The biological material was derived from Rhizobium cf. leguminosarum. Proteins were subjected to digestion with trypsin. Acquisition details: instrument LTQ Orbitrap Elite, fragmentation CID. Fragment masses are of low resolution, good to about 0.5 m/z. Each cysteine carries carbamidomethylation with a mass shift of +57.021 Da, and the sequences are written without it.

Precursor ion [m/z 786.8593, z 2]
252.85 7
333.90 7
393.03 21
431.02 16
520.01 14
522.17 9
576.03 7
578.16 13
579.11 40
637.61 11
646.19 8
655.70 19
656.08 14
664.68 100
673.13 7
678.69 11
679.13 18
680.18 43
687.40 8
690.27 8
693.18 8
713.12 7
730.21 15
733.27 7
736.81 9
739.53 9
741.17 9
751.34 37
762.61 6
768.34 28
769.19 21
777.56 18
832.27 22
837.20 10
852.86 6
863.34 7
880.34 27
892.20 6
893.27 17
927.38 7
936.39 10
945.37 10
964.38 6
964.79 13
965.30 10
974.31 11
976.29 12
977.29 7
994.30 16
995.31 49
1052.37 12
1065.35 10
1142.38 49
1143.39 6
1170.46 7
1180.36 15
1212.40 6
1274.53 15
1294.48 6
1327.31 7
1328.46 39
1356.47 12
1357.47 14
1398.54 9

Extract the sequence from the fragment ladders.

Precursor record: m/z 786.8593 | charge 2+ | neutral mass 1571.704 Da.

y series | from C-terminus | start H2O + H+ (19.018):
y ion 393.03: +374.01 = a stretch of undetermined residues
y ion 522.17: +129.14 = E
y ion 579.11: +56.94 = G
y ion 680.18: +101.07 = T
y ion 751.34: +71.16 = A
y ion 880.34: +129.00 = E
y ion 995.31: +114.97 = D
y ion 1142.38: +147.07 = F
y ion 1328.46: +186.08 = W
Taking the last y ion from MH+ leaves 244.25 = maybe D + E, or F + P, or L/I + M, or M(+15.99) + P; order not shown

b ladder from the N-terminus, baseline proton = 1.007:
b ion 431.02: +430.01 = a stretch of undetermined residues
b ion 578.16: +147.14 = F
b ion 693.18: +115.02 = D
b ion 893.27: +200.09 = maybe A + E, or L/I + S, or T + V; order not shown
b ion 994.30: +101.03 = T
b ion 1180.36: +186.06 = maybe W, or A + D, or E + G, or S + V; order not shown
b ion 1327.31: +146.95 = F
b ion 1398.54: +71.23 = A
Spacing between the final b ion and MH+ minus water: 156.16 = R

What the steps support is <gap 244.25>WFDEATGEFAR; they leave the rest open.

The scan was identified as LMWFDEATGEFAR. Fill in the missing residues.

Gap 244.25 -> LM (244.125)
The peptide's calculated mass is 1571.708 Da.

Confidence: almost certain, 99%
Peaks accounted for: y3 393.03, y4 522.17, y5 579.11, y6 680.18, y7 751.34, y8 880.34, y9 995.31, y10 1142.38, y11 1328.46, y11 2+ 664.68, y12 2+ 730.21, b3 431.02, b4 578.16, b5 693.18, b7 893.27, b8 994.30, b10 1180.36, b11 1327.31, b12 1398.54, y7-H2O 733.27, y8-NH3 863.34, y11-H2O 2+ 655.70, b8-H2O 976.29, precursor-H2O 2+ 777.56, y10 iso1 1143.39